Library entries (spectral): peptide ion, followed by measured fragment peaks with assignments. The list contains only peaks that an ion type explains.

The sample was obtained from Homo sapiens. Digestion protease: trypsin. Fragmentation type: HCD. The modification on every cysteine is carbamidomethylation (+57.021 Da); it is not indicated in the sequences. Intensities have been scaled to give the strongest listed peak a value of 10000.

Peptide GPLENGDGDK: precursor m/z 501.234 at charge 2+
```
127.088|7275 = a2
129.103|2744 = y1-18
130.087|310 = y1-17
147.114|1344 = y1
155.082|9297 = b2
183.150|908 = internal PL-28
211.146|825 = internal PL
240.173|1720 = a3
243.135|255 = internal LE
250.157|993 = b3-18
262.140|332 = y2
268.168|1941 = b3
319.163|3564 = y3
340.189|215 = internal PLE
345.108|279 = internal GDGD
397.211|431 = b4
434.193|251 = y4
472.724|2498 = y9^2+
491.212|2988 = y5
588.227|1222 = y6-17
605.255|5718 = y6
716.290|3047 = y7-18
734.299|10000 = y7
847.385|8140 = y8
```
Confidence in the match: near certain